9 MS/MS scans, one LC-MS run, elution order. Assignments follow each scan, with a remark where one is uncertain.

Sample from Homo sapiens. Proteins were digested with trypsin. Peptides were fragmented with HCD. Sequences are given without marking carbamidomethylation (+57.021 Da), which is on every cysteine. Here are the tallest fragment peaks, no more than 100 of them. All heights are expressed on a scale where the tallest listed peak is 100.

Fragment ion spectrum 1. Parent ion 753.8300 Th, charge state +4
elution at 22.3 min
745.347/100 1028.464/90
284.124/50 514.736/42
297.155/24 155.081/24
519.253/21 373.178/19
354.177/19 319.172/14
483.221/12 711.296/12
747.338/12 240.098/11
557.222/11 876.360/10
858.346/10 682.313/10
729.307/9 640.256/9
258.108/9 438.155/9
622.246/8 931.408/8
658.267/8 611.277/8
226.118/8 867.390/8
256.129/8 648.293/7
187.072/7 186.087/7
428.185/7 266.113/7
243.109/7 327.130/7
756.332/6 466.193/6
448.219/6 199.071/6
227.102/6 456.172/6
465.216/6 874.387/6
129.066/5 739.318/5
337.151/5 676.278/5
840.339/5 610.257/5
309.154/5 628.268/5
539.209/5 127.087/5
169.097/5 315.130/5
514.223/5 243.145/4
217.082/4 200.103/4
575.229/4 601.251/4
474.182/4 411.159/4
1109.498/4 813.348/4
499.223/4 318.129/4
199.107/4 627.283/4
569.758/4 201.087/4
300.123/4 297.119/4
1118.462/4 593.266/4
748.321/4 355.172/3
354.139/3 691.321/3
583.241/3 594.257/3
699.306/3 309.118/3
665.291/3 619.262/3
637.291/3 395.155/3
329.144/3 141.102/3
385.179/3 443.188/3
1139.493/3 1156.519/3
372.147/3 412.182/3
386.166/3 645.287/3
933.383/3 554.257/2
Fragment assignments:
319.172  y3
448.219  y4
519.253  y5
648.293  y6
745.347  y7
373.178  y7(2+)
874.387  y8
931.408  y9
1028.464  y10
514.736  y10(2+)
1156.519  y11
691.321  y14(2+)
258.108  b2
474.182  b4
575.229  b5
676.278  b6
876.360  b8
933.383  b9
1118.462  b11
1139.493  y11-17
569.758  y11-18(2+)
682.313  y14-18(2+)
240.098  b2-18
327.130  b3-18
456.172  b4-18
557.222  b5-18
658.267  b6-18
729.307  b7-18
858.346  b8-18
127.087  int(GP-28)
141.102  int(PA-28)
155.081  int(GP)
169.097  int(PA)
186.087  int(GQ)
187.072  int(EG)
199.071  int(SE-18)
199.107  int(EP-28)
200.103  int(QA)
201.087  int(AE)
217.082  int(SE)
226.118  int(QP)
227.102  int(EP)
243.109  int(GGQ)
266.113  int(EGP-18)
284.124  int(EGP)
297.119  int(QEG-18)
297.155  int(PAQ)
315.130  int(QEG)
318.129  int(SET)
329.144  int(AQE)
354.177  int(GPAQ)
386.166  int(AQEG)
412.182  int(QEGP)
Plausible peptides:
- EQSETTAEGGQGQAQEGPAQPGEPEAEGSR, firm
Intensity explained: 73%
Species: Homo sapiens
Measured neutral mass: 3011.291 Da

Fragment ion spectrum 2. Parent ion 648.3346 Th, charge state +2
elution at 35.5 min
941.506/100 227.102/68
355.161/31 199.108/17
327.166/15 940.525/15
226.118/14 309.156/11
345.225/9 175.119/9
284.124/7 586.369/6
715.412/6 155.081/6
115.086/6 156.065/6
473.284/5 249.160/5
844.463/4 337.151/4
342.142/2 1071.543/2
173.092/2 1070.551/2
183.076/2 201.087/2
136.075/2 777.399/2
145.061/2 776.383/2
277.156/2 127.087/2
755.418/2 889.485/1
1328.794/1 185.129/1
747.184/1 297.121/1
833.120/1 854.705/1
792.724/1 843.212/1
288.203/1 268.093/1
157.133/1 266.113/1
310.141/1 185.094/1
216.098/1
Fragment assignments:
175.119  y1
288.203  y2
345.225  y3
473.284  y4
586.369  y5
715.412  y6
941.506  y8
1070.551  y9
226.118  b3
355.161  b4
337.151  b4-18
327.166  a4
127.087  int(GP-28)
155.081  int(GP)
199.108  int(PE-28)
227.102  int(PE)
266.113  int(GPE-18)
284.124  int(GPE)
Plausible peptides:
- AGPEPQ(deam)ELQGIR, firm
Intensity explained: 78%
Species: Homo sapiens
Measured neutral mass: 1294.655 Da

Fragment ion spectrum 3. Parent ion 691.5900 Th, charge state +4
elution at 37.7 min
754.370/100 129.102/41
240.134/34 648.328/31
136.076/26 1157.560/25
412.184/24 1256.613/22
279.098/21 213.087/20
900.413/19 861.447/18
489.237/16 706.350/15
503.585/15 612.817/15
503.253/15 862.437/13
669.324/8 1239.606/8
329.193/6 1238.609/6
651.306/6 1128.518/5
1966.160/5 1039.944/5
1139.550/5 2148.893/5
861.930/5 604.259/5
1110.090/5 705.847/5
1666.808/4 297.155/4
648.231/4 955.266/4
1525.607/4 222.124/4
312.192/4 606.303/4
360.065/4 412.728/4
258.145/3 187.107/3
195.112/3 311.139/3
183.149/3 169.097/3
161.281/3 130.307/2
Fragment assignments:
329.193  y3
412.728  y8(2+)
612.817  y13(2+)
648.328  y14(2+)
705.847  y15(2+)
754.370  y16(2+)
503.253  y16(3+)
258.145  b2
669.324  b6
1157.560  b10
1256.613  b11
240.134  b2-18
169.097  b3-18(2+)
651.306  b6-18
861.447  b8-18
862.437  b8-17
1139.550  b10-18
1238.609  b11-18
1239.606  b11-17
213.087  int(DP)
279.098  int(YD)
297.155  int(PAQ)
412.184  int(PAQD)
489.237  int(DPLY)
136.076  Y immonium
503.585  y16(3+) 13C
Plausible peptides:
- EKPAQDPLYDVPN(deam)ASGGQAGGPQRPGR, good
Intensity explained: 74%
Species: Homo sapiens
Measured neutral mass: 2762.331 Da

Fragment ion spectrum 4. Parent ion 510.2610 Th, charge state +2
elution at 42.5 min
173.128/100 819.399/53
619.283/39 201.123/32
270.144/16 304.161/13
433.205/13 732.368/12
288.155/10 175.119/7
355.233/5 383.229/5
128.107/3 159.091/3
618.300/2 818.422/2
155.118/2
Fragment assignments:
175.119  y1
304.161  y2
433.205  y3
619.283  y4
732.368  y5
819.399  y6
201.123  b2
288.155  b3
270.144  b3-18
383.229  b4-18
173.128  a2
159.091  W immonium
Plausible peptides:
- SLSLWEQ(deam)R, firm
Intensity explained: 95%
Species: Homo sapiens
Measured neutral mass: 1018.507 Da

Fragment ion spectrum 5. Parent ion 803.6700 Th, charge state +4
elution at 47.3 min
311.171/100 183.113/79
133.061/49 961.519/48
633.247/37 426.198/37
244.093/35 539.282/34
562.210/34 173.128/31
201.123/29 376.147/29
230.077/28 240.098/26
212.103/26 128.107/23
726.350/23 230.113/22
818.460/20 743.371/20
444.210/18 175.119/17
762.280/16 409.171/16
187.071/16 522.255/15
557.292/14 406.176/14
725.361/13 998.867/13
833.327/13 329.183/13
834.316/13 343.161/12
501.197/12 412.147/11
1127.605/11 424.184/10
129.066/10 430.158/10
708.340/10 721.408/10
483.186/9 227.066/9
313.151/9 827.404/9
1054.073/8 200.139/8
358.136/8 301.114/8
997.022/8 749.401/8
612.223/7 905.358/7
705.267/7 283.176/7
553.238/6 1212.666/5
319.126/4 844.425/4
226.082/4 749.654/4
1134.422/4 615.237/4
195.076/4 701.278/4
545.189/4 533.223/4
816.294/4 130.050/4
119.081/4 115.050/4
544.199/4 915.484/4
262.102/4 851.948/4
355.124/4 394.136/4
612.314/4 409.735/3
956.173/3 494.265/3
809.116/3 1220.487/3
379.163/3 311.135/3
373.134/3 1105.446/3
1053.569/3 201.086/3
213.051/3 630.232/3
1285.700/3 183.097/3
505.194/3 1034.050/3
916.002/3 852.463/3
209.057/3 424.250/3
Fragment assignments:
175.119  y1
721.408  y7
818.460  y8
409.735  y8(2+)
851.948  y15(2+)
916.002  y16(2+)
1054.073  y18(2+)
1127.605  y19(2+)
1212.666  y21(2+)
201.123  b2
329.183  b3
183.113  b2-18
311.171  b3-18
827.404  b8-18
173.128  a2
313.151  int(PNT)
Plausible peptides:
- VTQPNTFGLFLYKEQ(deam)GYHRLPPGALAHR, fair
Measured neutral mass: 3210.651 Da
Likely interfering peptide: DNLTLWTSDTQGDEAEAGEGGEN (3+, m/z 803.67): y1 133.061, b2 230.077, y2 262.102, y3 319.126, b3 343.161, y4 376.147, b4 444.210, b5 557.292, y6 562.210, y7 633.247, b6 743.371, y9 833.327, b7 844.425, y12 1134.422

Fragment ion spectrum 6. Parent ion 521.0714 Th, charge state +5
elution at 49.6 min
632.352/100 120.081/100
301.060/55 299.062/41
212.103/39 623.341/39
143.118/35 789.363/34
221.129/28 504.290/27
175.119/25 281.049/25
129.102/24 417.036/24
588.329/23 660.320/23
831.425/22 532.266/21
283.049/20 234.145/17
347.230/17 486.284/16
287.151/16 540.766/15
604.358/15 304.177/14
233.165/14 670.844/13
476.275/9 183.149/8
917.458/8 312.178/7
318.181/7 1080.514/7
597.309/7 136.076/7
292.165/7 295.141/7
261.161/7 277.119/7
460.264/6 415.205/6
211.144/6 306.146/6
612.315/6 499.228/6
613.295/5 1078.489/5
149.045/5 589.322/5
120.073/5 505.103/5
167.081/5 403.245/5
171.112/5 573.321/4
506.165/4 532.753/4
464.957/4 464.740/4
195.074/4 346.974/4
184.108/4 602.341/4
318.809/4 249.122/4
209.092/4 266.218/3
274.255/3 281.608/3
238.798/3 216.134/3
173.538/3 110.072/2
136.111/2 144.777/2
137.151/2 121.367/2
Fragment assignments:
175.119  y1
312.178  y2
532.266  y4
660.320  y5
789.363  y6
917.458  y7
1080.514  y8
540.766  y8(2+)
597.309  y9(2+)
670.844  y10(2+)
304.177  b2
403.245  b3
504.290  b4
632.352  b5
287.151  b2-17
486.284  b4-18
604.358  a5
143.118  int(GL-28)
171.112  int(GL)
184.108  int(PN-28)
212.103  int(PN)
221.129  int(TF-28)
233.165  int(LF-28)
249.122  int(TF)
261.161  int(LF)
292.165  int(YK)
306.146  int(TFG)
318.181  int(FGL)
110.072  H immonium
120.081  F immonium
136.076  Y immonium
Plausible peptides:
- FRVTQPNTFGLFLYKEQGYHR, firm
Intensity explained: 57%
Species: Homo sapiens
Measured neutral mass: 2600.321 Da

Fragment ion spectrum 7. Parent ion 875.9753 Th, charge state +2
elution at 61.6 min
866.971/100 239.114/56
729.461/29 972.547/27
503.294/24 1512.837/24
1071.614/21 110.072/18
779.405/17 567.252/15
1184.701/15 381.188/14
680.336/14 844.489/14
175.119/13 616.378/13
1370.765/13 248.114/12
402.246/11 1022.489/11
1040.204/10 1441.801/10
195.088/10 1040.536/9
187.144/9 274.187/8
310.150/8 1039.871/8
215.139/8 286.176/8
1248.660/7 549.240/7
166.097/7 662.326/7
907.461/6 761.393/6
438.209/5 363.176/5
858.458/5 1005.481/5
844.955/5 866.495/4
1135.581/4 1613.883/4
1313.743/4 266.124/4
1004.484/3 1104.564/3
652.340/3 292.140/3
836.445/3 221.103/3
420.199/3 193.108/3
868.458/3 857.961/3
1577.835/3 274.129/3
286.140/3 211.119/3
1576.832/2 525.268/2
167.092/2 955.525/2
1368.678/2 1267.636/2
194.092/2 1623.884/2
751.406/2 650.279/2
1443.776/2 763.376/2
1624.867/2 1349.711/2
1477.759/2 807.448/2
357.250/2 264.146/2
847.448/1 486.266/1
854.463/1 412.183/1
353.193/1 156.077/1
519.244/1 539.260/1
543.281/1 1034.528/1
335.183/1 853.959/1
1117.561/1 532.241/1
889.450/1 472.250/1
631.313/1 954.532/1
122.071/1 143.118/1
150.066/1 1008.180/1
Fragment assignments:
175.119  y1
274.187  y2
402.246  y3
503.294  y4
616.378  y5
729.461  y6
844.489  y7
972.547  y8
1071.614  y9
1184.701  y10
1313.743  y11
1370.765  y12
1441.801  y13
1512.837  y14
1613.883  y15
807.448  y15(2+)
239.114  b2
310.150  b3
381.188  b4
438.209  b5
567.252  b6
680.336  b7
779.405  b8
907.461  b9
1022.489  b10
1135.581  b11
1248.660  b12
1349.711  b13
1477.759  b14
1576.832  b15
486.266  y4-17
954.532  y8-18
955.525  y8-17
221.103  b2-18
292.140  b3-18
363.176  b4-18
420.199  b5-18
549.240  b6-18
662.326  b7-18
761.393  b8-18
889.450  b9-18
1004.484  b10-18
1117.561  b11-18
211.119  a2
353.193  a4
539.260  a6
652.340  a7
751.406  a8
866.971  parent-18(2+)
187.144  int(LT-28)
215.139  int(LT)
110.072  H immonium
1577.835  b15 13C
Plausible peptides:
- HTAAGQ(deam)LVQDLLTQVR, firm
Intensity explained: 80%
Species: Homo sapiens
Measured neutral mass: 1749.936 Da

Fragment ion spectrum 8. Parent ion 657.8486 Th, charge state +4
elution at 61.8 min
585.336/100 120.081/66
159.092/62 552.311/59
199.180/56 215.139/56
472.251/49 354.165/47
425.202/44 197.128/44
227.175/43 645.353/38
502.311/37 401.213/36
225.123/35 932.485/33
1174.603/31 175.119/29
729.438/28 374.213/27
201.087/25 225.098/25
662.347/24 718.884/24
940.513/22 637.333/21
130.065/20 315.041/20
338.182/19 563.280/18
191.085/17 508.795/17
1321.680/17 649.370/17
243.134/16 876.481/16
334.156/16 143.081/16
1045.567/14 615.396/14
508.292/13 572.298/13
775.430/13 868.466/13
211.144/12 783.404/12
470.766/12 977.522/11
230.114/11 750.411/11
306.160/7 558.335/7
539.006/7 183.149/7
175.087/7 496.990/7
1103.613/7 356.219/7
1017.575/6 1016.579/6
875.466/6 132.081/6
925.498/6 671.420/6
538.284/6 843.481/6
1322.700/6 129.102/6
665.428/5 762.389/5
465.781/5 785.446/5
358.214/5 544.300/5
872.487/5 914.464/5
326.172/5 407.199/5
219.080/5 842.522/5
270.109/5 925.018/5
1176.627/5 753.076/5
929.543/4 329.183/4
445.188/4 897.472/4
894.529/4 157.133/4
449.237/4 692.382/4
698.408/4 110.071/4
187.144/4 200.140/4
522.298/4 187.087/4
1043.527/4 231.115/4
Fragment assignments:
175.119  y1
374.213  y3
502.311  y4
615.396  y5
729.438  y6
842.522  y7
929.543  y8
1016.579  y9
508.795  y9(2+)
1103.613  y10
552.311  y10(2+)
645.353  y11(2+)
718.884  y12(2+)
783.404  y13(2+)
868.466  y15(2+)
925.018  y16(2+)
753.076  y20(3+)
243.134  b2
225.123  b2-18
354.165  b3-18
425.202  b4-18
538.284  b5-18
762.389  b7-18
875.466  b8-18
932.485  b9-18
1045.567  b10-18
1174.603  b11-18
1321.680  b12-18
215.139  a2
200.140  int(KA)
201.087  int(EA)
225.098  int(SH)
306.160  int(FW-28)
334.156  int(FW)
338.182  int(ISH)
110.071  H immonium
120.081  F immonium
159.092  W immonium
1017.575  y9 13C
Plausible peptides:
- ELEAISHLGIEFWSSSLNIKAQR, firm
Intensity explained: 52%
Species: Homo sapiens
Measured neutral mass: 2627.365 Da

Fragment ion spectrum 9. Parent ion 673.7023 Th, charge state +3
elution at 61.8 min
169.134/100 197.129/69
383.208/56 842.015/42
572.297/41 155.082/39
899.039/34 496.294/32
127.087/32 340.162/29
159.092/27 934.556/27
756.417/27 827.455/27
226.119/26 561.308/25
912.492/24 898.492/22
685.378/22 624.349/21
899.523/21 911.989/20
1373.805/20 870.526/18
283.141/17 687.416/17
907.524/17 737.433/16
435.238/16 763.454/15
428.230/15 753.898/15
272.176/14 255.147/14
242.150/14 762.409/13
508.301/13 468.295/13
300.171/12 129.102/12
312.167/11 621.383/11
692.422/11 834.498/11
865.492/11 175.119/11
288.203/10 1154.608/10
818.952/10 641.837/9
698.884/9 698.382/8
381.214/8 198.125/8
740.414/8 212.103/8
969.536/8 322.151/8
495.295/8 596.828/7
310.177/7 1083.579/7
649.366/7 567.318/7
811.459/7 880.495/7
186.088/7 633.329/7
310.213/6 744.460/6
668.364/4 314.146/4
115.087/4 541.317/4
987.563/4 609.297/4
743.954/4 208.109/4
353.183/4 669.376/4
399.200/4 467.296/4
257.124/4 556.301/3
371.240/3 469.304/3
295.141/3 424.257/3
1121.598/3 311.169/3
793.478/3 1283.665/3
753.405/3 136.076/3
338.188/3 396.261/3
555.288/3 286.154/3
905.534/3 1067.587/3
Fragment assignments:
175.119  y1
288.203  y2
435.238  y3
572.297  y4
685.378  y5
756.417  y6
827.455  y7
898.492  y8
969.536  y9
1083.579  y10
1154.608  y11
641.837  y12(2+)
698.382  y13(2+)
762.409  y14(2+)
818.952  y15(2+)
911.989  y16(2+)
197.129  b2
383.208  b3
496.294  b4
624.349  b5
737.433  b6
865.492  b7
371.240  y3-64
508.301  y4-64
621.383  y5-64
692.422  y6-64
763.454  y7-64
834.498  y8-64
905.534  y9-64
633.329  y12-17(2+)
753.898  y14-17(2+)
169.134  a2
468.295  a4
186.088  int(AN)
242.150  int(LQ)
257.124  int(ANA)
272.176  int(WL-28)
286.154  int(VW)
300.171  int(WL)
314.146  int(QAN)
428.230  int(WLQ)
541.317  int(WLQL)
159.092  W immonium
698.884  y13(2+) 13C
912.492  y16(2+) 13C
Plausible peptides:
- PVWLQLQANAAAALHM(ox)LR, firm
Intensity explained: 58%
Species: Homo sapiens
Measured neutral mass: 2018.085 Da